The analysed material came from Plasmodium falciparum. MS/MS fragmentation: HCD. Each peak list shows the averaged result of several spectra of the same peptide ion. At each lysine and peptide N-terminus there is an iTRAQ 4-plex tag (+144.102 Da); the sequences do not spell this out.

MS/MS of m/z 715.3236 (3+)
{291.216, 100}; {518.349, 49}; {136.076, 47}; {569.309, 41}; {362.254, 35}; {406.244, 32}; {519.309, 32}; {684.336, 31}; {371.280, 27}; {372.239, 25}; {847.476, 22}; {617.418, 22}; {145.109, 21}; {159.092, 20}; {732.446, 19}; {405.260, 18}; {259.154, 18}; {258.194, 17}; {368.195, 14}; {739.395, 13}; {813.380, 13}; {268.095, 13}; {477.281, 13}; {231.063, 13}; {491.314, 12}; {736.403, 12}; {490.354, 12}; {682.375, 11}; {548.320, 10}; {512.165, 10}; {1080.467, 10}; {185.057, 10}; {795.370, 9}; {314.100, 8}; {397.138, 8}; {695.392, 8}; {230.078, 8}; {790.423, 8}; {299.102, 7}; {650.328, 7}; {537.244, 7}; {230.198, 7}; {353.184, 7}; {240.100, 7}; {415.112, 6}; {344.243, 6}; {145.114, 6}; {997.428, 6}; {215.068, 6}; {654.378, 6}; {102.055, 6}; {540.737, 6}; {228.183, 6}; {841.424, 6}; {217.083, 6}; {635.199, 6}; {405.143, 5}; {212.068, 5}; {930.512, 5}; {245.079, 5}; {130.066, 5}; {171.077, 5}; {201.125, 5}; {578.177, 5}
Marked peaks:
* 291.216 = y1
* 406.244 = y2
* 569.309 = y3
* 684.336 = y4
* 813.380 = y5
* 258.194 = b1
* 371.280 = b2
* 518.349 = b3
* 617.418 = b4
* 732.446 = b5
* 847.476 = b6
* 795.370 = y5-H2O
* 997.428 = y7-H3PO4
* 930.512 = b7-H2O
* 230.198 = a1
* 490.354 = a3
* 217.083 = int(DT)
* 231.063 = int(DD)
* 245.079 = int(DE)
* 102.055 = E immonium
* 136.076 = Y immonium
* 145.109 = whole tag
Rank 1: IIFVDDTTS[+79.9663]DEDYDK
Match confidence: 60%
Runners-up: IIFVDDT[+79.9663]TSDEDYDK (25%); IIFVDDTT[+79.9663]SDEDYDK (15%)